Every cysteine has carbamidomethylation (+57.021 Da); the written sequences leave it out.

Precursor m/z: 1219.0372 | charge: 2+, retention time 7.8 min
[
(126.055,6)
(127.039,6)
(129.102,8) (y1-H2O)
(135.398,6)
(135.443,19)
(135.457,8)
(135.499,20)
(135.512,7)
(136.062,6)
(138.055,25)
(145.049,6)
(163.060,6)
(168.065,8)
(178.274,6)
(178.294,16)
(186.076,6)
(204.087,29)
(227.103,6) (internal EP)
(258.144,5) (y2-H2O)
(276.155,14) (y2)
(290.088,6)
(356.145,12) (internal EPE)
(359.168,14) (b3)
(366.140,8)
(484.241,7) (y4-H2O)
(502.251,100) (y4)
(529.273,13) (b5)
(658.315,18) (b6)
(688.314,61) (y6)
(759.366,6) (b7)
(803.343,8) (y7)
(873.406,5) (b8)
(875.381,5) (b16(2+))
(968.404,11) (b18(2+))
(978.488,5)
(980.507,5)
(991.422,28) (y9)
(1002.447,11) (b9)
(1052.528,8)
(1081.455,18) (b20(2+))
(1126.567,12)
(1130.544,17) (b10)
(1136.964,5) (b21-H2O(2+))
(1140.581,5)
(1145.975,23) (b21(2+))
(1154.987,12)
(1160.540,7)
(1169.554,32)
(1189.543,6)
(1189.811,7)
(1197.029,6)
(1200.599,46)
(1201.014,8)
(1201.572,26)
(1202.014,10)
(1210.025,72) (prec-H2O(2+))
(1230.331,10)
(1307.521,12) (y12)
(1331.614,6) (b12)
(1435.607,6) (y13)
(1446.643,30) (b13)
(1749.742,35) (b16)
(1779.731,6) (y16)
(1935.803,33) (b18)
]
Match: SRDAVETNEKSNDSTDGEPEEK
ID confidence: confident
Chemical formula: C95H153N29O46
Error: +3.0 ppm
Intensity explained: 60%
Backbone bonds with an ion: 14 of 21
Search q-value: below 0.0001
From protein: B-TFIID TATA-box binding protein associated factor 1 (Btaf1, E9QAE3)
Species: Mus musculus
Neutral mass: 2436.060 Da
Order not fixed by the main ion series: S1-D3, A4-V5, S11-N12, S14-T15, G17-E18, P19-E20

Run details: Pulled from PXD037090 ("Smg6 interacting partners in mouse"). The specimen is from Mus musculus. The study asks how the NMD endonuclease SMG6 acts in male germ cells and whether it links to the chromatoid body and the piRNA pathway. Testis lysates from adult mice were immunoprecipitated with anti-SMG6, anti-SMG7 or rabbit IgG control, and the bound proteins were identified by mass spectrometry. Conditions of this sample: material: chromatoid body from testis; genotype: Smg6 germ-cell conditional knockout (Ngn3-Cre); extract: DDX4 immunoprecipitation (chromatoid body isolation). Digestion: trypsin. For these measurements the instrument was LTQ Orbitrap Elite and fragmentation was done by HCD.